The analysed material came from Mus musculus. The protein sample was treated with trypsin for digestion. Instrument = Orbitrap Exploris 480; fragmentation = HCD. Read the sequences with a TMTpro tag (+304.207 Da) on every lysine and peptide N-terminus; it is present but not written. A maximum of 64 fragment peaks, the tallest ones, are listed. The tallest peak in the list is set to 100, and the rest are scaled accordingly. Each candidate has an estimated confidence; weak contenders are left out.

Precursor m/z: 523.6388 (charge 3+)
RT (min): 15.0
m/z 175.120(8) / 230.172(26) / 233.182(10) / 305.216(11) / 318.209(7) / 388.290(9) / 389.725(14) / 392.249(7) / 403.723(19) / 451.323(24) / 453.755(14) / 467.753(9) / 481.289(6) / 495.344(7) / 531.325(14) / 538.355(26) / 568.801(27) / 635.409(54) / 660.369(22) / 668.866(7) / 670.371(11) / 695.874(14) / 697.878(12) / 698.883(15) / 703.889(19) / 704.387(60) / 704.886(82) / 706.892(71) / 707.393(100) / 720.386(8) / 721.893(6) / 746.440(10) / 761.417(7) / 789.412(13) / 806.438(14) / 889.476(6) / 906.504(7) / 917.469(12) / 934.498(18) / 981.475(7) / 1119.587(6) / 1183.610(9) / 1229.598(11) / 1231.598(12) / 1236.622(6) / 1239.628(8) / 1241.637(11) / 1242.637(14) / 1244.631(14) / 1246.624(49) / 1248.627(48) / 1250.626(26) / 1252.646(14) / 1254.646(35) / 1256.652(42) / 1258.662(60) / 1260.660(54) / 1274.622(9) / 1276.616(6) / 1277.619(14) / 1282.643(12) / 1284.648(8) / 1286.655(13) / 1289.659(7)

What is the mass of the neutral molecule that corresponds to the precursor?
M = (m/z − 1.00728) × 3 = 1567.895 Da.

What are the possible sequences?
SREEQPSK (confidence 99%)

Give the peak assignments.
305.216 → whole tag
318.209 → y3++
392.249 → b1
403.723 → b4++
451.323 → y1
467.753 → b5++
531.325 → b2-NH3
538.355 → y2
635.409 → y3
660.369 → b3-NH3
746.440 → y4-NH3
789.412 → b4-NH3
806.438 → b4
906.504 → a5
917.469 → b5-NH3
934.498 → b5

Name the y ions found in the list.
y1, y2 and y3.

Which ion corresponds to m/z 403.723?
The peak at m/z 403.723 belongs to b4++, i.e. the first 4 residues (SREE), charge 2+.

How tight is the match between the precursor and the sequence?
The theoretical m/z is 523.6344, which gives an error of +8.3 ppm.